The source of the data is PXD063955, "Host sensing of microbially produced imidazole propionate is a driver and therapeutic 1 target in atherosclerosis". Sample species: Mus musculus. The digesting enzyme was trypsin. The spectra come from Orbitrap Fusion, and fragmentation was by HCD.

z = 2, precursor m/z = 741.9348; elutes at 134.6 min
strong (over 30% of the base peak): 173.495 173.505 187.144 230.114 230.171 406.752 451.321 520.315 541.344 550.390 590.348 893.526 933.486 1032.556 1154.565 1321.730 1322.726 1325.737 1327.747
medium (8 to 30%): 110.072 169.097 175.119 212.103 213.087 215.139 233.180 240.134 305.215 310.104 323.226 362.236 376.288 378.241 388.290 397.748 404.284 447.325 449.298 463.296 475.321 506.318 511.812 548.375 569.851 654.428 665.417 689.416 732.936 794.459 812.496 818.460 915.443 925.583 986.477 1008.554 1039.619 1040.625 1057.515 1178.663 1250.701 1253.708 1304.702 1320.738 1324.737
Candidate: [TMTpro]-GLDVEDVK[TMTpro]
Reliability: 99%
Modified residues: a TMTpro tag on the N-terminus and a TMTpro tag on K8
Elemental formula: C53[13C]14H113N11[15N]4O21
Monoisotopic mass: 1481.8587 Da
Share of listed intensity explained: 34%
Cleavages seen: 7 of 7
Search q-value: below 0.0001
Observed mass: 1481.855 Da
Residues the ladder does not order: none
Explained peaks: 451.321 = y_1, 550.390 = y_2, 665.417 = y_3, 794.459 = y_4, 893.526 = y_5, 1008.554 = y_6, 362.236 = b_1, 475.321 = b_2, 590.348 = b_3, 689.416 = b_4, 818.460 = b_5, 933.486 = b_6, 1032.556 = b_7, 447.325 = a_2, 732.936 = p-H2O²⁺, 305.215 = tag ion